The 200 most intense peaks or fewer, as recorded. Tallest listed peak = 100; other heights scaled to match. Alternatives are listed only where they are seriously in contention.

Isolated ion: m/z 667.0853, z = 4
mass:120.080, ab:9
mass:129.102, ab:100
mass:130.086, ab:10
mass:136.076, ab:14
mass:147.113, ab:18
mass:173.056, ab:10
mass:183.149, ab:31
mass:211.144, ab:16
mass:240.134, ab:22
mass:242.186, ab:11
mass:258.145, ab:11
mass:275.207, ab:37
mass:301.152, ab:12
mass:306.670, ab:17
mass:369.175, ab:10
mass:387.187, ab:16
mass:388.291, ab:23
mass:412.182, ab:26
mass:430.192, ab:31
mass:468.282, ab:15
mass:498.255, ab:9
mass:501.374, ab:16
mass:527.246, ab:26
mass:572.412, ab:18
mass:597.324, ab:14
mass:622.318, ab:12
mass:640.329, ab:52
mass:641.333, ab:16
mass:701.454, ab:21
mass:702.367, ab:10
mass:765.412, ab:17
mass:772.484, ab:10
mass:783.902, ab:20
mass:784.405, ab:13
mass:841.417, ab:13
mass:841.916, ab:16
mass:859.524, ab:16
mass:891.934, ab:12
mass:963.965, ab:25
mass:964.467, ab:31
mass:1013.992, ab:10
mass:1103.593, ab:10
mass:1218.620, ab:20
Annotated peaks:
y1: 147.113
y2: 275.207
y3: 388.291
y4: 501.374
y5: 572.412
y6: 701.454
y7: 772.484
y8: 859.524
y10: 1103.593
y11: 1218.620
y13++: 702.367
y14++: 783.902
y15++: 841.417
y16++: 891.934
y18++: 963.965
b1: 173.056
b2: 301.152
b3: 430.192
b4: 527.246
b5: 640.329
y1-H2O: 129.102
y1-NH3: 130.086
b3-H2O: 412.182
b5-H2O: 622.318
int PI-CO: 183.149
int PI: 211.144
int KE-H2O: 240.134
int LK: 242.186
int KE: 258.145
int KEPI: 468.282
imm. Y: 136.076
b5 13C: 641.333
y14++ 13C: 784.405
y15++ 13C: 841.916
y18++ 13C: 964.467
Top hit: [Carbamyl]-EKEPIVGSTDYGKDEDSAEALLKK
Estimated probability: 0.99
Modifications: carbamylation on the N-terminus
Precursor mass error: -0.3 ppm
Explained intensity: 88%
Protein's organism: Homo sapiens
Neutral mass: 2664.312 Da

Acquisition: The sample under study is from Homo sapiens. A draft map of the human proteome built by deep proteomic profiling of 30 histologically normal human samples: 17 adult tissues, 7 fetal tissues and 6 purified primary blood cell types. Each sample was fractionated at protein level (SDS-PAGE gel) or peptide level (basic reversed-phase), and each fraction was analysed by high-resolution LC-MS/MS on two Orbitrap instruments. Conditions of this sample: clinical group: histologically normal; time: adult; material: spinal cord; extract: basic reversed-phase peptide fractionation; method: basic reversed-phase fractionation, LTQ Orbitrap Elite; fraction: 20. Digestion was done with trypsin. How were the ions fragmented? By HCD.